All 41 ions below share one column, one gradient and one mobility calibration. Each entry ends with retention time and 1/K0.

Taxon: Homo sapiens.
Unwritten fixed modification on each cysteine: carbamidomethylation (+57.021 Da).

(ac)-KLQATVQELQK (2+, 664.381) RT 33.9 min; 1/K0 = 0.955
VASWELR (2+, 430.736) RT 31.0 min; 1/K0 = 0.765
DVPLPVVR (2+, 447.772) RT 49.8 min; 1/K0 = 0.796
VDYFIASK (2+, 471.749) RT 36.9 min; 1/K0 = 0.793
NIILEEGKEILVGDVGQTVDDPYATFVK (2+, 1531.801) RT 86.6 min; 1/K0 = 1.509
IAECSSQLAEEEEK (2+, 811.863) RT 21.6 min; 1/K0 = 1.016
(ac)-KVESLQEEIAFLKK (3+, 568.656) RT 65.7 min; 1/K0 = 0.835
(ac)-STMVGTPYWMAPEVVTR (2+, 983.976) RT 83.8 min; 1/K0 = 1.124
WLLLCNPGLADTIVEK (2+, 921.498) RT 85.6 min; 1/K0 = 1.149
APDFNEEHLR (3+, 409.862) RT 21.7 min; 1/K0 = 0.715
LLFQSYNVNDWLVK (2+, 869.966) RT 85.8 min; 1/K0 = 1.093
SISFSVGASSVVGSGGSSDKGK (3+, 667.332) RT 61.8 min; 1/K0 = 0.849
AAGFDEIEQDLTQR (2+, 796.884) RT 70.8 min; 1/K0 = 1.032
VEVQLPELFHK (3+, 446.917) RT 68.4 min; 1/K0 = 0.757
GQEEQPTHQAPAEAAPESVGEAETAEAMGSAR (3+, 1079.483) RT 46.5 min; 1/K0 = 1.018
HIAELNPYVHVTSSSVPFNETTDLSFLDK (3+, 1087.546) RT 80.3 min; 1/K0 = 1.073
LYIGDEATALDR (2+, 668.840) RT 13.5 min; 1/K0 = 0.984
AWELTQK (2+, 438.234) RT 24.7 min; 1/K0 = 0.775
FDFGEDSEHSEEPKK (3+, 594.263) RT 20.1 min; 1/K0 = 0.821
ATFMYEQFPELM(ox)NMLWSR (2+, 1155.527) RT 92.7 min; 1/K0 = 1.239
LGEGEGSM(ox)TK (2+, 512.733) RT 5.5 min; 1/K0 = 0.830
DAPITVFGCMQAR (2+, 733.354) RT 67.5 min; 1/K0 = 0.990
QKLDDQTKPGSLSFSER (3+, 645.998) RT 27.0 min; 1/K0 = 0.857
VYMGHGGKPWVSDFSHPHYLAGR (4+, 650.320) RT 45.9 min; 1/K0 = 0.923
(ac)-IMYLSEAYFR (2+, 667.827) RT 90.2 min; 1/K0 = 0.979
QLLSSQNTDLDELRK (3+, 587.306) RT 44.2 min; 1/K0 = 0.865
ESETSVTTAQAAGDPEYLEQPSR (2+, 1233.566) RT 46.2 min; 1/K0 = 1.244
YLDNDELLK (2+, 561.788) RT 42.7 min; 1/K0 = 0.891
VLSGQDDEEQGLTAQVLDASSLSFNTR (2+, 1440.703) RT 83.4 min; 1/K0 = 1.370
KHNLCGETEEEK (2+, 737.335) RT 2.7 min; 1/K0 = 0.973
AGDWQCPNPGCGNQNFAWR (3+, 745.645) RT 60.2 min; 1/K0 = 0.870
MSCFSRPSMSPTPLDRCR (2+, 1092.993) RT 37.8 min; 1/K0 = 1.196
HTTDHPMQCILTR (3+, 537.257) RT 20.6 min; 1/K0 = 0.846
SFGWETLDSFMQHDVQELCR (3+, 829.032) RT 88.1 min; 1/K0 = 0.932
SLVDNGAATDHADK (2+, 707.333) RT 21.2 min; 1/K0 = 0.958
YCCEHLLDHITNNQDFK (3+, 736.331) RT 50.5 min; 1/K0 = 0.904
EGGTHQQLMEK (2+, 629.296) RT 6.9 min; 1/K0 = 0.934
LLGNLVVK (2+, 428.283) RT 45.7 min; 1/K0 = 0.784
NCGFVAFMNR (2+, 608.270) RT 57.3 min; 1/K0 = 0.896
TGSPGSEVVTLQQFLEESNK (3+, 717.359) RT 83.5 min; 1/K0 = 0.915
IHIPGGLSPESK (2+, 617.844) RT 35.8 min; 1/K0 = 0.932